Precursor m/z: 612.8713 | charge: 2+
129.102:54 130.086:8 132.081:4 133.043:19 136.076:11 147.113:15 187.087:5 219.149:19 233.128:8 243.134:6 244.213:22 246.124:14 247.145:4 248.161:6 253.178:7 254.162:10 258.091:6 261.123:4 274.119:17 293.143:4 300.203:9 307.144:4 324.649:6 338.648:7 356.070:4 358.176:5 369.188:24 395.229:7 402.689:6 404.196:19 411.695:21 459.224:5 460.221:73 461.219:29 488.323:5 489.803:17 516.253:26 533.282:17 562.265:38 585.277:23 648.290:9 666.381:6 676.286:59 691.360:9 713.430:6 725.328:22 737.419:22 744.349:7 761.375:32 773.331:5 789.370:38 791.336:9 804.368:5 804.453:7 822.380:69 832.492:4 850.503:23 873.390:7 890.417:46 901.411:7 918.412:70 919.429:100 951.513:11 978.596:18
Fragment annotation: 129.102 -> y1-H2O; 850.503 -> y8; 737.419 -> y7; 219.149 -> a2; 978.596 -> y9; 489.803 -> y9²⁺; 147.113 -> y1; 130.086 -> y1-NH3; 395.229 -> y3; 666.381 -> y6; 713.430 -> b7-H2O; 248.161 -> y2; 488.323 -> b4; 247.145 -> b2; 832.492 -> y8-H2O
Best hit: FVKLATAVFTK (highly likely)
PTMs: none | Elemental formula: C60H97N13O14 | Matched intensity: 18% | Cleavages seen: 7 of 10 | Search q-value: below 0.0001 | From protein: Grainin 1 (EHI_167300, C4MAF9) | Taxon: Entamoeba histolytica | Neutral mass: 1223.728 Da | Order not shown by the fragments: F1-V2, T6-V8

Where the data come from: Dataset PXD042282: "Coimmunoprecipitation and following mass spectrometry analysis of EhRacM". Species: Entamoeba histolytica HM-1:IMSS. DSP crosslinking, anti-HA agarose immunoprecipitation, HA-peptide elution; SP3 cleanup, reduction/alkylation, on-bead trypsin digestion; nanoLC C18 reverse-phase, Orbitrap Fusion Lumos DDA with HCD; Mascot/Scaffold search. Experimental condition: strain: HM-1:IMSS; material: trophozoites; genotype: empty vector (pEhEx-HA mock); treatment: DSP crosslinking; medium: BIS medium; extract: anti-HA co-immunoprecipitation eluate. For digestion, trypsin was used. Measured on Orbitrap Fusion Lumos.